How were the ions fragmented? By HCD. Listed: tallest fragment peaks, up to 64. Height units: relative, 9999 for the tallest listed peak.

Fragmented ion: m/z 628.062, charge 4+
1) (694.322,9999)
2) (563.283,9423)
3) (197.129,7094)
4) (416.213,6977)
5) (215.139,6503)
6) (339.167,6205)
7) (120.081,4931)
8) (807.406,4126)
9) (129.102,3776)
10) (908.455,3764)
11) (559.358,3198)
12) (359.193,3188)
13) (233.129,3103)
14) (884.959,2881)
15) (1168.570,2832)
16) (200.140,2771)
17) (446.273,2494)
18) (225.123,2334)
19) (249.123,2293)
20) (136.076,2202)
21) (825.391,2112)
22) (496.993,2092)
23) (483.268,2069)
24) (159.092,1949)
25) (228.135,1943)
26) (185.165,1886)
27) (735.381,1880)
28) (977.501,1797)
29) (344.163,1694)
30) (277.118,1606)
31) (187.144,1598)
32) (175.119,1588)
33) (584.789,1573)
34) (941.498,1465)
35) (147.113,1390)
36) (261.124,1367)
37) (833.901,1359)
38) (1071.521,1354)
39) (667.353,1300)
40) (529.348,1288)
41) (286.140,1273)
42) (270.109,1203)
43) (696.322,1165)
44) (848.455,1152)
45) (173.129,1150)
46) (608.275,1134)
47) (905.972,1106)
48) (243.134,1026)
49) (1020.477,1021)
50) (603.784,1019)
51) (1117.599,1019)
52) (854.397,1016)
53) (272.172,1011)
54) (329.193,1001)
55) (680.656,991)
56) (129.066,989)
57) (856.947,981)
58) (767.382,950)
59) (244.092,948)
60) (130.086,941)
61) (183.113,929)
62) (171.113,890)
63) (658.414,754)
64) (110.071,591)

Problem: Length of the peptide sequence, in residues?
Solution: The peptide has 21 residues.

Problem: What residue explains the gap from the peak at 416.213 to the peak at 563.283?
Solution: Taking the difference yields 147.070, in agreement with phenylalanine (F), residue mass 147.068.

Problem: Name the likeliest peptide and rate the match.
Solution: {"ELNLDQFHDKTPYTIMFGPDK": 0.90}

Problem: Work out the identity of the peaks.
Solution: 110.071 -> immonium H | 120.081 -> immonium F | 129.102 -> y1-18 | 130.086 -> y1-17 | 136.076 -> immonium Y | 147.113 -> y1 | 200.140 -> internal LN-28 | 215.139 -> a2 | 225.123 -> b2-18 | 228.135 -> internal LN | 233.129 -> internal PY-28 | 243.134 -> b2 | 244.092 -> internal DQ | 261.124 -> internal PY | 270.109 -> internal GPD | 339.167 -> b3-18 | 359.193 -> y3 | 416.213 -> y4 | 563.283 -> y5 | 584.789 -> y10^2 | 680.656 -> y17^3 | 694.322 -> y6 | 696.322 -> b6-17 | 807.406 -> y7 | 908.455 -> y8 | 1020.477 -> y17^2 | 1071.521 -> y9 | 1168.570 -> y10
Looks chimeric with: LGDLQTHGWDTVLGTIR (3+), giving 171.113 -> b2 | 175.119 -> y1 | 286.140 -> b3 | 446.273 -> y4 | 559.358 -> y5 | 1117.599 -> y10